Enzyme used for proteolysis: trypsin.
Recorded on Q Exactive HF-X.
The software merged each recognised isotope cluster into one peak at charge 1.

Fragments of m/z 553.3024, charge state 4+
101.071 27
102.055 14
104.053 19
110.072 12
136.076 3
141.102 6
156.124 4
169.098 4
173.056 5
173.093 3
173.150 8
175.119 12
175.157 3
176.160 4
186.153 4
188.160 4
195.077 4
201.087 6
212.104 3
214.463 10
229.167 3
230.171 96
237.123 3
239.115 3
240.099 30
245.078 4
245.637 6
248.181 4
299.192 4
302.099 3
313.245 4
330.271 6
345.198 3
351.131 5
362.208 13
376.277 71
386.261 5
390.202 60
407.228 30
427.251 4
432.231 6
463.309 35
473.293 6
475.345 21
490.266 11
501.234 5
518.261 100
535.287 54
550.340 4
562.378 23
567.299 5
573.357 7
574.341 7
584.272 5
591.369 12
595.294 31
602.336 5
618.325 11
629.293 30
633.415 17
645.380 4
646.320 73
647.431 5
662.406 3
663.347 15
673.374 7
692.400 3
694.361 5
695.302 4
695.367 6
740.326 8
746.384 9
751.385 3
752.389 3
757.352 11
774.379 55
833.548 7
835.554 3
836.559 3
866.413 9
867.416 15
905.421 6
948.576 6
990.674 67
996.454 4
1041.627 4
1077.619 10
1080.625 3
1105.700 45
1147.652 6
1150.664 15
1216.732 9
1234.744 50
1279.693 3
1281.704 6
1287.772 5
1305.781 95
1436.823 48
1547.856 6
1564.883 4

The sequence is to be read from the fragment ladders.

Charge 4+ and m/z 553.3024 put the neutral mass of the precursor at 2209.180 Da.

We read the y series from the C-terminus, starting from water plus a proton (19.018):
y1 376.277: +357.259 = K(+229.16)
y2 475.345: +99.068 = V
y3 562.378: +87.033 = S
y4 633.415: +71.037 = A
y5 990.674: +357.259 = K(+229.16)
y6 1105.700: +115.026 = D
y7 1234.744: +129.044 = E
y8 1305.781: +71.037 = A
y9 1436.823: +131.042 = M
y10 1564.883: +128.060 = Q
Intact peptide (MH+) less the final y ion: 645.30 = an unread stretch

b ions, from the N-terminus, starting at a proton (1.007):
b1 390.202: +389.195 = C(+57.02) with the terminal +229.16
b2 518.261: +128.059 = Q
b3 646.320: +128.059 = Q
b4 774.379: +128.059 = Q
b5 905.421: +131.042 = M

Matched peptide: [+229.1629]-C[+57.0215]QQQMAEDK[+229.1629]ASVK[+229.1629]. Calculated mass: 2209.180 Da.

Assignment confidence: confident, 99%
Assigned peaks: [(101.071, "imm Q"), (102.055, "imm E"), (104.053, "imm M"), (173.093, "internal-AE-CO"), (201.087, "internal-AE"), (230.171, "cleaved tag"), (245.078, "internal-ED"), (362.208, "a1"), (376.277, "y1"), (390.202, "b1"), (473.293, "internal-DK[+229.1629]"), (475.345, "y2"), (490.266, "a2"), (501.234, "b2-NH3"), (518.261, "b2"), (562.378, "y3"), (602.336, "internal-EDK[+229.1629]"), (618.325, "a3"), (629.293, "b3-NH3"), (633.415, "y4"), (646.320, "b3"), (673.374, "internal-AEDK[+229.1629]"), (746.384, "a4"), (757.352, "b4-NH3"), (774.379, "b4"), (905.421, "b5"), (990.674, "y5"), (1105.700, "y6"), (1216.732, "y7-H2O"), (1234.744, "y7"), (1287.772, "y8-H2O"), (1305.781, "y8"), (1436.823, "y9"), (1547.856, "y10-NH3"), (1564.883, "y10")]